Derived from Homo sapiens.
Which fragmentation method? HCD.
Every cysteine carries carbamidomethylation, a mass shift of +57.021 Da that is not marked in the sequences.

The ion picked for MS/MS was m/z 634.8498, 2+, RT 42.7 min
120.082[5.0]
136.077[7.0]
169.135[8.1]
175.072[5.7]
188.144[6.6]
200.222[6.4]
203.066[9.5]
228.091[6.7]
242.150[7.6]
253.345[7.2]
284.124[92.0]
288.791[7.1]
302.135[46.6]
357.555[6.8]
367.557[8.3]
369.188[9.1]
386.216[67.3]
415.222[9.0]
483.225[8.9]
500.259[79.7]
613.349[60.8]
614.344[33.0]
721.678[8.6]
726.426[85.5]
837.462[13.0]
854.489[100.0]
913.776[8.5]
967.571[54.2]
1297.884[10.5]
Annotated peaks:
  175.072 a2
  203.066 b2
  242.150 IQ internal
  284.124 b3-18
  302.135 b3
  369.188 y3-17
  386.216 y3
  415.222 b4
  500.259 y4
  613.349 y5
  726.426 y6
  837.462 y7-17
  854.489 y7
  967.571 y8
Match: DSVIQLLNPNR 0.99
Chemical formula: C54H93N17O18 | Mass error: -2.7 ppm | Intensity explained: 82% | Protein: Cell adhesion molecule 1 (CADM1, Q9BY67) | Precursor neutral mass: 1267.685 Da